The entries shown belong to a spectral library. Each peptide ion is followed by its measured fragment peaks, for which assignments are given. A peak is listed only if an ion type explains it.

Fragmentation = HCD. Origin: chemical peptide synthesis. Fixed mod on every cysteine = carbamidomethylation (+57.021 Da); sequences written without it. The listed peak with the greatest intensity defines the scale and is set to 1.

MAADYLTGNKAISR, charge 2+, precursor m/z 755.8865
175.090; 0.10 a2,
175.119; 0.07 y1,
203.085; 0.20 b2,
262.151; 0.17 y2,
274.122; 0.13 b3,
375.234; 0.09 y3,
389.149; 0.26 b4,
421.172; 0.05 int(AADY),
446.271; 0.16 y4,
480.285; 0.06 y9²⁺,
524.218; 0.14 a5,
552.211; 0.22 b5,
561.816; 0.49 y10²⁺,
574.368; 0.09 y5,
619.331; 0.29 y11²⁺,
637.300; 0.06 a6,
654.849; 0.66 y12²⁺,
665.296; 0.16 b6,
688.411; 0.11 y6,
690.366; 0.28 y13²⁺,
745.431; 0.57 y7,
746.883; 0.59 precursor-H2O²⁺,
747.380; 0.60 precursor-NH3²⁺,
766.344; 0.09 b7,
829.453; 0.05 y8-NH3,
846.479; 1.00 y8,
959.562; 0.61 y9,
1122.625; 0.21 y10,
1136.542; 0.06 b11,
1237.652; 0.16 y11,
1249.623; 0.09 b12,
1308.691; 0.12 y12
Match confidence: high, 99%

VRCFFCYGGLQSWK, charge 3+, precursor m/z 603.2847
120.081; 0.33 b2-NH3²⁺,
129.102; 0.08 y1-H2O,
133.043; 0.18 C(cam) immonium,
136.076; 0.39 Y immonium,
147.113; 0.09 y1,
333.192; 0.07 y2,
355.675; 0.07 b5²⁺,
388.208; 0.06 y7²⁺,
420.223; 0.14 y3,
435.691; 0.18 b6²⁺,
469.740; 0.13 y8²⁺,
517.223; 0.04 b7²⁺,
531.255; 0.05 y4-NH3,
548.282; 0.17 y4,
549.755; 0.10 y9²⁺,
563.275; 0.23 b4,
661.367; 0.08 y5,
710.344; 0.40 b5,
718.388; 0.33 y6,
775.409; 1.00 y7,
870.374; 0.34 b6,
938.473; 0.53 y8,
1033.439; 0.06 b7,
1098.503; 0.13 y9,
1147.479; 0.06 b9
Match confidence: high, 99%